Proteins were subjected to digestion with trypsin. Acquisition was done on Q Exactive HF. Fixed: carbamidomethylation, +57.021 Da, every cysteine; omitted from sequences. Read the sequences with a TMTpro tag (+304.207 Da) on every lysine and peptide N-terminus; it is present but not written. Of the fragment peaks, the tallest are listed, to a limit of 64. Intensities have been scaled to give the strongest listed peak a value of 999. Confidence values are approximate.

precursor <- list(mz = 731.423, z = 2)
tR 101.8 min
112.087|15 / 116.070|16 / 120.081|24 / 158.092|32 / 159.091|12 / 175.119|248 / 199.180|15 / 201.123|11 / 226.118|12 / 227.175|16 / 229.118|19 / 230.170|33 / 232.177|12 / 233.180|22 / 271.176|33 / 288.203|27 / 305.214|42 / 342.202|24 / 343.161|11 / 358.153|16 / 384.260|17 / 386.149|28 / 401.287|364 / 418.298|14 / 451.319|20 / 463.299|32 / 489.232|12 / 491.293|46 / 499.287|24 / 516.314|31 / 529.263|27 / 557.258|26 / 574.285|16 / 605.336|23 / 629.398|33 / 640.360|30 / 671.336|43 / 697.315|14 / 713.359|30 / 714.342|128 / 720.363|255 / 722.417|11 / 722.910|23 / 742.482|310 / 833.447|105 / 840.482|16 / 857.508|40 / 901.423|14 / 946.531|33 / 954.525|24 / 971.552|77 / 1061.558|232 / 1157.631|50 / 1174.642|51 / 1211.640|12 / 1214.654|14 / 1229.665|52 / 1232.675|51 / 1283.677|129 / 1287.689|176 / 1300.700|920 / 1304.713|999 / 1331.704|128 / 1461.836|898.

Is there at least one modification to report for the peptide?
None to report.

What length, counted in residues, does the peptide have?
Peptide length = 9 residues.

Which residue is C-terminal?
Arginine, written R.

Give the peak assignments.
y(1) +R = 175.119, y(2) +L = 288.203, y(3) +L = 401.287, y(4) +D = 516.314, y(5) +L = 629.398, y(6) +I = 742.482, y(7) +D = 857.508, y(8) +N = 971.552, b(1) +W = 491.293, b(2) +N = 605.336, b(3) +D = 720.363, b(4) +I = 833.447, b(5) +L = 946.531, b(6) +D = 1061.558, b(7) +L = 1174.642, y(1)-17 = 158.092, y(2)-17 = 271.176, y(3)-17 = 384.260, y(4)-17 = 499.287, y(7)-17 = 840.482, y(8)-17 = 954.525, a(1) = 463.299, precursor-18(2+) = 722.417, precursor-17(2+) = 722.910, precursor = 1461.836, internal-DIL = 342.202, internal-NDI = 343.161, R-17 immonium = 112.087, W immonium = 159.091, cleaved tag = 305.214

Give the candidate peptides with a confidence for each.
WNDILDLLR, very strong, 99%

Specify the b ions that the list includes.
b1, b2, b3, b4, b5, b6 and b7.

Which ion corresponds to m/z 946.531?
The peak at m/z 946.531 is b(5): the first 5 residues (WNDIL), charge 1+.